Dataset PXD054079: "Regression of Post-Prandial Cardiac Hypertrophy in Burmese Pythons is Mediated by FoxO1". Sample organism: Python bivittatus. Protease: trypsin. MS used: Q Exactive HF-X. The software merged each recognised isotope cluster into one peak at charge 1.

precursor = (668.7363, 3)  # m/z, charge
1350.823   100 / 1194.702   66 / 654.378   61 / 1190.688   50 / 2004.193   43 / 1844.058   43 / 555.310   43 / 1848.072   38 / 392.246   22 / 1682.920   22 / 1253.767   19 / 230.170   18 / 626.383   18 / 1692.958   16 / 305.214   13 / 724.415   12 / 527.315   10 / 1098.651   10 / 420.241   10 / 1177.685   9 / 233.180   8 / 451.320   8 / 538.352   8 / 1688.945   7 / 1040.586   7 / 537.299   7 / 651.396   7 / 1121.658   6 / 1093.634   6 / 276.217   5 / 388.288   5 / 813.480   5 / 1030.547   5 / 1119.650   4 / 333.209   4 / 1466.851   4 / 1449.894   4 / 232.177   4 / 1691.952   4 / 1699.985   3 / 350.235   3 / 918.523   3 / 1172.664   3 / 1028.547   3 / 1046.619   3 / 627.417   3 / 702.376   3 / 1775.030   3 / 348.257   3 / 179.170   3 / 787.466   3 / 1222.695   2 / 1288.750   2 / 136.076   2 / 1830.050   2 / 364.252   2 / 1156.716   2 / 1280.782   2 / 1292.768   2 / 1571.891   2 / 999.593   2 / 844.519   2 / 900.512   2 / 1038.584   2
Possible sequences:
* (+304.21)-SYVPPK(+304.21)GESK(+304.21) | firm, 99%
Mods: a TMTpro tag on the N-terminus, a TMTpro tag on K6 and a TMTpro tag on K10 | Monoisotopic mass: 2003.1873 Da | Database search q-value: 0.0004 | Organism: Python bivittatus | Precursor neutral mass: 2003.187 Da
Fragment matches:
imm Y	136.076
intact tag	305.214
a1	364.252
b1	392.246
y1	451.320
a2	527.315
b2-H2O	537.299
y2	538.352
b2	555.310
a3	626.383
int(PPK(+304.21))	627.417
b3	654.378
y4	724.415
int(PPK(+304.21)GE)	813.480
int(PPK(+304.21)GES)	900.512
y5	1156.716
y6	1253.767
b6	1280.782
y7	1350.823
y8	1449.894
b8	1466.851
parent	2004.193